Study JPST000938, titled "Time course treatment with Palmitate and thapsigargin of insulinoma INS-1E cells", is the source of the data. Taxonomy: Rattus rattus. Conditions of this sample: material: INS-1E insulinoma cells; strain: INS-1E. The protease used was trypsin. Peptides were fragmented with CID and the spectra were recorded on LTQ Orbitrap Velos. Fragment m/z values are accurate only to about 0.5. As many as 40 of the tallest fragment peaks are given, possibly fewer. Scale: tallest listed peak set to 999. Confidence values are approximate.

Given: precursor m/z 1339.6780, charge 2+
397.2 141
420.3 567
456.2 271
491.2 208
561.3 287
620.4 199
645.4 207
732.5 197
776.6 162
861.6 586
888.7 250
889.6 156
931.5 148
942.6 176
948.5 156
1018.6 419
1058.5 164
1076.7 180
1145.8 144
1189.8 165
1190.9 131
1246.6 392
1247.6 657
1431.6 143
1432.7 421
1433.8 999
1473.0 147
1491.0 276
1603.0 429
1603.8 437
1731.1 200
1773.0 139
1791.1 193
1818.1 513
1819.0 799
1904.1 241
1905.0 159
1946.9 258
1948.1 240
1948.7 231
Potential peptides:
  [+304.2054]-DAAGLESQLQDTQELLQEETR (confidence 99%)
Monoisotopic mass: 2677.3349 Da
Error: +2.4 ppm
Intensity explained: 57%
Residues whose order the peaks leave open: A3-L5, Q10-D11, Q13-E14, L16-R21
Peak labels: 861.6 [b6]; 420.3 [b1]; 1818.1 [y15]; 1603.8 [y13 13C]; 1603.0 [y13]; 1432.7 [b11]; 1246.6 [y10]; 1946.9 [y16]; 888.7 [y7]; 1904.1 [b15]; 1948.1 [y16 13C]; 491.2 [b2]; 645.4 [y5-NH3]; 1731.1 [y14]; 732.5 [b5]; 1791.1 [b14]; 1076.7 [b8]; 1189.8 [b9]; 1058.5 [b8-H2O]; 1905.0 [b15 13C]; 889.6 [y7 13C]; 948.5 [b7]; 1145.8 [y9]; 1773.0 [b14-H2O]; 1190.9 [b9 13C]